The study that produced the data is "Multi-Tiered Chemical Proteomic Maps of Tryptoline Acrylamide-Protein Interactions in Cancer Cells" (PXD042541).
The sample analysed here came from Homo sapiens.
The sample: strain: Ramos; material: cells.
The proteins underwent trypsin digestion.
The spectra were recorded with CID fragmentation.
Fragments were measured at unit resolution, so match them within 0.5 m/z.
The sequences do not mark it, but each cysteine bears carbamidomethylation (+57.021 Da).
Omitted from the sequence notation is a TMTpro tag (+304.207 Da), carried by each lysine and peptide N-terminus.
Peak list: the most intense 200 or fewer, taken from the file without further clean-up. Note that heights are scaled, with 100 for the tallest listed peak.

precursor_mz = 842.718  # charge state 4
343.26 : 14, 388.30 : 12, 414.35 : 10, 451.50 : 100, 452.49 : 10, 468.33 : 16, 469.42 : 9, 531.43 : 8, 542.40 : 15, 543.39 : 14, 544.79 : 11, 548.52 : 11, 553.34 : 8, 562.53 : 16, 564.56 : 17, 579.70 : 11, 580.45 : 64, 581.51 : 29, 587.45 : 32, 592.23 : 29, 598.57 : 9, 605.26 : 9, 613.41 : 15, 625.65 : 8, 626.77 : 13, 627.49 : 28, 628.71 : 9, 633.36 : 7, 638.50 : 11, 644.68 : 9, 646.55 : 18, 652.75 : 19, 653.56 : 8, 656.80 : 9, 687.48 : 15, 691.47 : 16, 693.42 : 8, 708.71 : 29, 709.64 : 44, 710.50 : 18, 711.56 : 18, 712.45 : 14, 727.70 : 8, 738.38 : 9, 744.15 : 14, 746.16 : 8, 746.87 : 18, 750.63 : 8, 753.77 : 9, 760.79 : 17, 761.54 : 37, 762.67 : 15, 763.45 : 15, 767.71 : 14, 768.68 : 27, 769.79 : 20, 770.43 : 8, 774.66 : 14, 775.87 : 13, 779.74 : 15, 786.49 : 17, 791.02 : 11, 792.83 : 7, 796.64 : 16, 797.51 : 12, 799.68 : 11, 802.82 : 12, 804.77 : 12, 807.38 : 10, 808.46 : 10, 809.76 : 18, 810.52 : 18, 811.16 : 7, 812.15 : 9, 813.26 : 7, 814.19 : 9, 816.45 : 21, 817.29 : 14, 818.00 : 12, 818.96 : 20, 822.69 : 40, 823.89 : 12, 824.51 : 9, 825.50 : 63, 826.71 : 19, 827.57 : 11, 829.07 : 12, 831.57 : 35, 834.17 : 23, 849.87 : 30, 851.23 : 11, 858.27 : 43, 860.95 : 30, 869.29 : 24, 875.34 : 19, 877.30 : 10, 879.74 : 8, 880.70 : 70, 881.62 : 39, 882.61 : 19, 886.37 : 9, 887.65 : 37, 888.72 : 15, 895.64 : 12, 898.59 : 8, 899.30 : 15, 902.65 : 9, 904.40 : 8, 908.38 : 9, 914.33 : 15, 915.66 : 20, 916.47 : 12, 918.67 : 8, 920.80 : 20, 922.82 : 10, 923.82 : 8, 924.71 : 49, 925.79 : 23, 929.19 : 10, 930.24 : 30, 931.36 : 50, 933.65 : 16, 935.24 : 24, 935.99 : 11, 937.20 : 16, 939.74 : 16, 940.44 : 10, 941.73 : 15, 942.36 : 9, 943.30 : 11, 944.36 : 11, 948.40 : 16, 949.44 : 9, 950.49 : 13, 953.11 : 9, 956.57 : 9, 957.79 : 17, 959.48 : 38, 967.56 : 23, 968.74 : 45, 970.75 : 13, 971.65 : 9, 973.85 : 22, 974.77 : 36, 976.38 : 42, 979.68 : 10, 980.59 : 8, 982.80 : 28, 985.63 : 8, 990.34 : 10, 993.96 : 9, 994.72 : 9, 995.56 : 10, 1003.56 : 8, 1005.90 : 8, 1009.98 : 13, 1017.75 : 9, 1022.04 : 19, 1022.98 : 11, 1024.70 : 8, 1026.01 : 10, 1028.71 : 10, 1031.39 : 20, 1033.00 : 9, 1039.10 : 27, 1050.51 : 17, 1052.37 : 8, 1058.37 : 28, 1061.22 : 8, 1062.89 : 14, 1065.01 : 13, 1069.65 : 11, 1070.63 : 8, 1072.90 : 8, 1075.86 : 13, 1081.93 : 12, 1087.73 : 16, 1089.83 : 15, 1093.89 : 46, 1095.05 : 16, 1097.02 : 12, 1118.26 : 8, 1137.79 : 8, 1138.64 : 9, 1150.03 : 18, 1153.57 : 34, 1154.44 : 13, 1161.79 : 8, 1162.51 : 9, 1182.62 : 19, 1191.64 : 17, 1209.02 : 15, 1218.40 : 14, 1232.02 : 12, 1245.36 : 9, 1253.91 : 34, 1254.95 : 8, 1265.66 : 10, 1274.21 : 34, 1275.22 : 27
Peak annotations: 451.50: y1 +K; 580.45: y2 +E; 709.64: y3 +E; 822.69: y4 +L; 860.95: y12(2+); 924.71: y13(2+) +Q; 880.70: b5; 976.38: b15(2+); 1153.57: b18(2+) +LQL; 918.67: y5-NH3; 452.49: y1 iso1; 710.50: y3 iso1; 881.62: b5 iso1
ID: YLADLPTLDDVQSQSLQLQILEEK
Probability: 99%
Could also be: none close
PTMs: only the fixed ones | Elemental formula: C138[13C]14H249N31[15N]4O49 | Calculated monoisotopic mass: 3366.8419 Da | Bonds covered: 9 of 23 | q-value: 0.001 | From protein: Centrosomal protein of 85 kDa-like (CEP85L, Q5SZL2) | Protein positions: 514-537 | Species: Homo sapiens | Neutral mass: 3366.843 Da | Order not fixed by the main ion series: Y1-L5, P6-V11, S13-S15, L16-L18, Q19-I20